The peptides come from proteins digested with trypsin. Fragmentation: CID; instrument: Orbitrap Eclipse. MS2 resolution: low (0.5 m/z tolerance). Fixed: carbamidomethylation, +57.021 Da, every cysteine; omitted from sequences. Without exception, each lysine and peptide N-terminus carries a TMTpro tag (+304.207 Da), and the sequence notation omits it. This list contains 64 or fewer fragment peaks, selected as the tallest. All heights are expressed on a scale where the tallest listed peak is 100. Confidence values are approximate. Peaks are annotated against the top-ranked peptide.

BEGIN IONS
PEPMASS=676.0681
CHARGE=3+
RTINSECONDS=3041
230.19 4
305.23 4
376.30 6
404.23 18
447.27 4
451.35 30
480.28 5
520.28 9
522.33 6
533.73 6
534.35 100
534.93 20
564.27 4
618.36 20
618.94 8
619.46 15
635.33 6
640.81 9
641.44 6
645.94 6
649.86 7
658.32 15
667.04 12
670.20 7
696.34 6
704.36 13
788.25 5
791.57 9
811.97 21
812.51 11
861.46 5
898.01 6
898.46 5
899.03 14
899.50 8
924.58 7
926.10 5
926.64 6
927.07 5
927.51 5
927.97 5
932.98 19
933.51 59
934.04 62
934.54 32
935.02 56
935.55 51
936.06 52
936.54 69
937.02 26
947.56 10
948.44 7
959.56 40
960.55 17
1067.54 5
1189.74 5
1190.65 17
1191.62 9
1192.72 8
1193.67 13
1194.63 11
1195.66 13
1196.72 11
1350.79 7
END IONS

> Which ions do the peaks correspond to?
* 376.30 = a1
* 404.23 = b1
* 451.35 = y1
* 480.28 = y7 2+
* 522.33 = y2
* 534.35 = b4 2+
* 564.27 = b2
* 618.36 = b6 2+
* 635.33 = b3
* 658.32 = y4-H2O
* 667.04 = b7-H2O 2+
* 670.20 = p-H2O 3+
* 704.36 = b8 2+
* 791.57 = y5
* 811.97 = y10 2+
* 959.56 = y7
* 960.55 = y7 isotope
* 1067.54 = b4
* 1350.79 = b7

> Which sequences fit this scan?
#1 VCAKPADGPAK | 99%

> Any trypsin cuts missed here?
None present.